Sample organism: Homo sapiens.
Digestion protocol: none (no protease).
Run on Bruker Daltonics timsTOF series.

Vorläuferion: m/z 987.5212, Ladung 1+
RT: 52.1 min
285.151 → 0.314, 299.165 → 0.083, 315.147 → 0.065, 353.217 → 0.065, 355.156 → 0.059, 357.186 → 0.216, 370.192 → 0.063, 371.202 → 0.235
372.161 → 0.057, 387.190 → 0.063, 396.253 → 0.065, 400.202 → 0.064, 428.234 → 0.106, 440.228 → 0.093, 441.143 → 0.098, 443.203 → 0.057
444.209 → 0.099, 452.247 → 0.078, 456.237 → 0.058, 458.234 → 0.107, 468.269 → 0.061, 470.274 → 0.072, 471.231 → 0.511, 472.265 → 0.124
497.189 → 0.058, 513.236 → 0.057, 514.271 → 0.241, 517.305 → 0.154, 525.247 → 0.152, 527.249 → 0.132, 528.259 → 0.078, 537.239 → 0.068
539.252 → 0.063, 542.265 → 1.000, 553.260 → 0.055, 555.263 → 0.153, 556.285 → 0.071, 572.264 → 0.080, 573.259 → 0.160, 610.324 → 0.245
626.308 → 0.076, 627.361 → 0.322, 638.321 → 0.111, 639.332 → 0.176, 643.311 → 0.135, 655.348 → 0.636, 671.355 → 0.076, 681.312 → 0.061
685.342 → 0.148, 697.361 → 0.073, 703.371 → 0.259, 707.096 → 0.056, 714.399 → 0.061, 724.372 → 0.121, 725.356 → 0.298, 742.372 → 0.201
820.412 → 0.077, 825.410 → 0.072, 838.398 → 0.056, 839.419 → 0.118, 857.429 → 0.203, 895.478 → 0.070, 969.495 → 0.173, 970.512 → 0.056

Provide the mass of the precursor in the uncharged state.
From (m/z − 1.00728) × 1 we get 986.514 Da.

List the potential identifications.
NAVWALSNL (confidence 99%)

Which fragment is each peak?
- b3, 285.15
- internal AVW, 357.19
- internal WAL, 371.20
- y4-H2O, 428.23
- internal WALS, 458.23
- internal VWAL, 470.27
- b4, 471.23
- a5, 514.27
- y5, 517.31
- b5-NH3, 525.25
- b5, 542.27
- a6, 627.36
- b6-NH3, 638.32
- b6, 655.35
- y6-H2O, 685.34
- y6, 703.37
- b7-H2O, 724.37
- b7-NH3, 725.36
- b7, 742.37
- b8-H2O, 838.40
- precursor-H2O, 969.50
- precursor-H2O isotope, 970.51

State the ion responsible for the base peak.
The ion b5 accounts for m/z 542.265: the first 5 residues (NAVWA), charge 1+.